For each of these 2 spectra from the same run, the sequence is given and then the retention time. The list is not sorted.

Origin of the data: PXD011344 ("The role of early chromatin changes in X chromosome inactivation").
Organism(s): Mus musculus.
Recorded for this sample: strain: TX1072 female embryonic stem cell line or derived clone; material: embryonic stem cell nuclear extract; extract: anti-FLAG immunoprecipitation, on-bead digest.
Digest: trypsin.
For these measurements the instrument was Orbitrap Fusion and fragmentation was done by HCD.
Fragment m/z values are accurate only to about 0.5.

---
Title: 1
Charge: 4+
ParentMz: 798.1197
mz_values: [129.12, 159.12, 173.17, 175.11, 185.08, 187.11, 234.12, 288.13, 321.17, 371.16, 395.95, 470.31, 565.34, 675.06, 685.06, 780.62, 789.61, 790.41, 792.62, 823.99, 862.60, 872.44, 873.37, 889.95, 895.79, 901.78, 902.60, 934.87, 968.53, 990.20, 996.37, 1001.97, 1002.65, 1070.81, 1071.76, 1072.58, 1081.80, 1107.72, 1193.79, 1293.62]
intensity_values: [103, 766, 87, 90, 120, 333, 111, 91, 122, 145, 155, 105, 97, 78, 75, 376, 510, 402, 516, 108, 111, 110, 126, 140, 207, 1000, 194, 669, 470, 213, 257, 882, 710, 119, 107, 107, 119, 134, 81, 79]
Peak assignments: 234.12 -> y2 | 321.17 -> y3 | 565.34 -> y5 | 395.95 -> y7^2 | 1293.62 -> y12 | 780.62 -> y14^2 | 823.99 -> y15^2 | 1081.80 -> y20^2 | 1193.79 -> y22^2 | 872.44 -> y24^3 | 901.78 -> y25^3 | 934.87 -> y26^3 | 968.53 -> y27^3 | 1001.97 -> y28^3 | 187.11 -> b2 | 288.13 -> b3 | 129.12 -> y1-H2O | 371.16 -> b4-H2O | 470.31 -> b5-H2O | 159.12 -> a2 | 873.37 -> y16^2 or b9-H2O
Rank 1: SVTTVSTQSHNQSSVSHEDTDTAPQMLSSK
How sure: 99%
Next best: none
RT (min): 17.7

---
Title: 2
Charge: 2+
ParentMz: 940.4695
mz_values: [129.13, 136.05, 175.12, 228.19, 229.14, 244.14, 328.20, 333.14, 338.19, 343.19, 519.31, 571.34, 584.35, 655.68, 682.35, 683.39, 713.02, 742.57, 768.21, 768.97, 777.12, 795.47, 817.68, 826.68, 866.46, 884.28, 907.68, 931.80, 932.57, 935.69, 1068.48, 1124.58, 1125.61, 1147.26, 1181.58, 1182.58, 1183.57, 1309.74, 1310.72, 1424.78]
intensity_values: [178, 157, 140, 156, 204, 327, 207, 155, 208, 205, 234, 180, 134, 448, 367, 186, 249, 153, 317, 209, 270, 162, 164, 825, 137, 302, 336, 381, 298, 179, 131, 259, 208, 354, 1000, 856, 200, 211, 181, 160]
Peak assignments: 175.12 -> y1 | 333.14 -> y3 | 519.31 -> y4 | 682.35 -> y5 | 795.47 -> y6 | 866.46 -> y7 | 1124.58 -> y10 | 1181.58 -> y11 | 1309.74 -> y12 | 655.68 -> y12^2 | 1424.78 -> y13 | 713.02 -> y13^2 | 777.12 -> y14^2 | 826.68 -> y15^2 | 884.28 -> y16^2 | 229.14 -> b2 | 328.20 -> b3 | 571.34 -> b5 | 244.14 -> y2-H2O | 1068.48 -> b11-NH3 | 931.80 -> parent-H2O^2 | 136.05 -> imm Y | 683.39 -> y5 M+1 | 1125.61 -> y10 M+1 | 1182.58 -> y11 M+1 | 1310.72 -> y12 M+1
Rank 1: IDVQDKGGSNAIYWASR
How sure: 99%
Next best: none
RT (min): 39.5